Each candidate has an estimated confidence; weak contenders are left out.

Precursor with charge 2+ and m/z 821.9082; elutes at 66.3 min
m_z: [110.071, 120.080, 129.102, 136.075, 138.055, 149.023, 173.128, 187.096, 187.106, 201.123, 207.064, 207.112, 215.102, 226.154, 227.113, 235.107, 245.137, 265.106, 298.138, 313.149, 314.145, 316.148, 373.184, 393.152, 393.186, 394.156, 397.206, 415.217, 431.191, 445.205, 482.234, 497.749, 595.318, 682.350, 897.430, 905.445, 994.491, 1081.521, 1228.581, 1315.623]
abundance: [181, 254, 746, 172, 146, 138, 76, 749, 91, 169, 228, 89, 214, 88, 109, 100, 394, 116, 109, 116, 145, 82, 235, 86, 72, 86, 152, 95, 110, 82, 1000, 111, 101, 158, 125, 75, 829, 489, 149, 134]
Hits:
1. VDLSFSPSQSLPASHA (very strong, 99%)
PTMs: none
Molecular formula: C72H111N19O25
Monoisotopic mass: 1641.7999 Da
Matched intensity: 58%
Protein match: Alpha-2-macroglobulin (A2M, P01023)
Residues: 568-583
Taxon: Homo sapiens
Precursor neutral mass: 1641.802 Da
Residues the ladder does not order: V1-D2, P7-Q9, P12-A13, H15-A16
Peak labels: y2 = 227.113 | y3 = 314.145 | y5 = 482.234 | y6 = 595.318 | y7 = 682.350 | y10 = 994.491 | y10(2+) = 497.749 | y11 = 1081.521 | y12 = 1228.581 | y13 = 1315.623 | b2 = 215.102 | b4 = 415.217 | b4-18 = 397.206 | a2 = 187.106 | int(LS-28) = 173.128 | int(LS) = 201.123 | int(SF-28) = 207.112 | int(SF) = 235.107 | int(DLS-18) = 298.138 | int(PSQ) = 313.149 | int(DLS) = 316.148 | int(PASH) = 393.186 | H immonium = 110.071 | F immonium = 120.080

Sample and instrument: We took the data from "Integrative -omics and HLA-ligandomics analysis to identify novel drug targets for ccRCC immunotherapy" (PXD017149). Material from Homo sapiens was analysed. The sample: material: tumor tissue; clinical group: clear cell renal cell carcinoma; extract: HLA class II peptides (Tü39 and L243 immunoprecipitation). Which protease was used? None; the peptides were measured undigested. Fragmentation by HCD; spectra measured on LTQ Orbitrap.